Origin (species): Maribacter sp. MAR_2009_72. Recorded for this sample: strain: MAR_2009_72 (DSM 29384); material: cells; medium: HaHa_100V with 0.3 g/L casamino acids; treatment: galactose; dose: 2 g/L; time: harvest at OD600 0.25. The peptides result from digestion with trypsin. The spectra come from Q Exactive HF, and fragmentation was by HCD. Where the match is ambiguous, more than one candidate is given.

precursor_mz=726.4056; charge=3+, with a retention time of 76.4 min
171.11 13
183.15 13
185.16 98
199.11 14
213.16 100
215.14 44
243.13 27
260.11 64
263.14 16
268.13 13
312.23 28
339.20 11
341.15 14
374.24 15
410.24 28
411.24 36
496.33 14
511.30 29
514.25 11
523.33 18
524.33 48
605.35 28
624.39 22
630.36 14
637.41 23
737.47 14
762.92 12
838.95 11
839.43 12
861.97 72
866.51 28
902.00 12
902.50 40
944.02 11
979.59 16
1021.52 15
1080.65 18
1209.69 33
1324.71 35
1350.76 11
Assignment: VIVE[+14.0157]PTSVEETVE[+14.0157]ILHNIK [likely, 80%]; VIVE[+14.0157]PTSVEE[+14.0157]TVEILHNIK [unlikely, 10%]
These differ only in where the modification sits.
Marked peaks under the best match: int PT-CO = 171.11, a(2) = 185.16, int PT = 199.11, b(2) = 213.16, int VE[+14.0157]-CO = 215.14, int VE[+14.0157] = 243.13, b(3) = 312.23, y(3) = 374.24, y(4) = 511.30, int PTSVE = 514.25, y(10)++ = 605.35, y(5) = 624.39, y(6) = 737.47, y(13)++ = 762.92, y(15)++ = 861.97, b(16)++ = 902.50, y(8) = 979.59, y(9) = 1080.65, y(10) = 1209.69